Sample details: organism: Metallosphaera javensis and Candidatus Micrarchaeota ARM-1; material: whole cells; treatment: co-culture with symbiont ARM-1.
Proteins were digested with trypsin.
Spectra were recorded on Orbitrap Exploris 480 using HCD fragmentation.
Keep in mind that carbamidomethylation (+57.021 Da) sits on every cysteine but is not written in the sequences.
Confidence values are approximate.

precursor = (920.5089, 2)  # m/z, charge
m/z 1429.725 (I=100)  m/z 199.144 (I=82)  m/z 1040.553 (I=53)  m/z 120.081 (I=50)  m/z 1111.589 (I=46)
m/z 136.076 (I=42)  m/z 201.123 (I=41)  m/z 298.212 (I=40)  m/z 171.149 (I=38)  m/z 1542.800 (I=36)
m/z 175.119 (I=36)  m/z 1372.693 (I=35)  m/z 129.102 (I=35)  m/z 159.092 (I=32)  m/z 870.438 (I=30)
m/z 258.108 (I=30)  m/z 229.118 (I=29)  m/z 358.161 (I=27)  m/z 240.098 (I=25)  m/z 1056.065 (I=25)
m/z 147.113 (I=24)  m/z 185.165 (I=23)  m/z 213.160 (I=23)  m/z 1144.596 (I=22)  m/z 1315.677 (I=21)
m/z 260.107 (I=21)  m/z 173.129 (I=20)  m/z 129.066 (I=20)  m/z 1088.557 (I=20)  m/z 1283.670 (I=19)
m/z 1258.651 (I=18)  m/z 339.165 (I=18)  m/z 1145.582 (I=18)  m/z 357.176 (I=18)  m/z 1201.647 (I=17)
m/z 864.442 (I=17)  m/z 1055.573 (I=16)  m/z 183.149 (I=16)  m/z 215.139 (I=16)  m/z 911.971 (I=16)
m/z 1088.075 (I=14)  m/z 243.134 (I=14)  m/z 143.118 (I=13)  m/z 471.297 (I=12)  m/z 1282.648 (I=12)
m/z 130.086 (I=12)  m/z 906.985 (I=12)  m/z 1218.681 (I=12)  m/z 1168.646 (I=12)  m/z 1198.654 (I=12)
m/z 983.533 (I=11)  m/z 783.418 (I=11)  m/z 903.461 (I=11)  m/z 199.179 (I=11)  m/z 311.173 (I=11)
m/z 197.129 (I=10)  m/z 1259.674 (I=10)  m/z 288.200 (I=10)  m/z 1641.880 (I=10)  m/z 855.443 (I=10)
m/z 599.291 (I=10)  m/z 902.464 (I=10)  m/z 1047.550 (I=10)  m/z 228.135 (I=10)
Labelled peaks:
m/z 120.081: F immonium
m/z 129.066: int. AG
m/z 136.076: Y immonium
m/z 171.149: a2
m/z 173.129: int. LS-CO
m/z 175.119: y1
m/z 185.165: int. VL-CO
m/z 199.144: b2
m/z 201.123: int. LS
m/z 213.160: int. VL
m/z 228.135: int. LN
m/z 298.212: b3
m/z 599.291: y4
m/z 783.418: y6
m/z 870.438: y7
m/z 983.533: y8
m/z 1040.553: y9
m/z 1111.589: y10
m/z 1258.651: y11
m/z 1315.677: y12
m/z 1372.693: y13
m/z 1429.725: y14
m/z 1542.800: y15
m/z 1641.880: y16
Assignment: VVVLGGGFAGLSALNFYR
Confidence: secure, 99%
Other contenders: none close
Mods: none
Formula: C87H134N22O22
Precursor mass error: -0.6 ppm
Precursor neutral mass: 1839.003 Da